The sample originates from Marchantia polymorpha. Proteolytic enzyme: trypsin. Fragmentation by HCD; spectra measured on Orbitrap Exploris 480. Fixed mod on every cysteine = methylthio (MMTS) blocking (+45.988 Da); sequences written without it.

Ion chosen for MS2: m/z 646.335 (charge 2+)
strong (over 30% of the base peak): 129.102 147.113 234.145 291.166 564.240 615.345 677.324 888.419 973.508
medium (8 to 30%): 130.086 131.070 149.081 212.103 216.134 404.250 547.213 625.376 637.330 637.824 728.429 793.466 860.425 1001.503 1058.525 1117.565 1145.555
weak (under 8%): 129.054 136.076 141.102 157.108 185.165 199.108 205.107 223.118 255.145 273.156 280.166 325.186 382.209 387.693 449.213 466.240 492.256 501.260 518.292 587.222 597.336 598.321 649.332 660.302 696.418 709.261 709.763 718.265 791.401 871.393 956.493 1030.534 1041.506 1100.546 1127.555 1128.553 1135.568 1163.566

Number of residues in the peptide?
11 residues long.

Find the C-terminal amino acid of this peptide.
That is lysine (K).

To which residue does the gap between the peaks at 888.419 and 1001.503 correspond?
Observed 113.084, residue mass 113.084, matched to leucine or isoleucine (L/I).

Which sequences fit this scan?
RYEDIPNLGSK
ID confidence: almost certain, 99%

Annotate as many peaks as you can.
| m/z | ion |
|---|---|
| 147.113 | y(1) |
| 234.145 | y(2) |
| 291.166 | y(3) |
| 404.250 | y(4) |
| 518.292 | y(5) |
| 615.345 | y(6) |
| 728.429 | y(7) |
| 1135.568 | y(10) |
| 449.213 | b(3) |
| 564.240 | b(4) |
| 677.324 | b(5) |
| 387.693 | b(6)++ |
| 888.419 | b(7) |
| 1001.503 | b(8) |
| 501.260 | b(8)++ |
| 1058.525 | b(9) |
| 1145.555 | b(10) |
| 129.102 | y(1)-H2O |
| 130.086 | y(1)-NH3 |
| 216.134 | y(2)-H2O |
| 273.156 | y(3)-H2O |
| 597.336 | y(6)-H2O |
| 598.321 | y(6)-NH3 |
| 547.213 | b(4)-NH3 |
| 660.302 | b(5)-NH3 |
| 871.393 | b(7)-NH3 |
| 1041.506 | b(9)-NH3 |
| 1127.555 | b(10)-H2O |
| 649.332 | a(5) |
| 860.425 | a(7) |
| 973.508 | a(8) |
| 1030.534 | a(9) |
| 1117.565 | a(10) |
| 637.330 | precursor-H2O++ |
| 637.824 | precursor-NH3++ |
| 212.103 | internal-PN |
| 325.186 | internal-IPN |
| 382.209 | internal-PNLG |
| 136.076 | imm(Y) |
| 1128.553 | b(10)-H2O iso1 |

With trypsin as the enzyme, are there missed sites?
The sequence shows 1: after R1.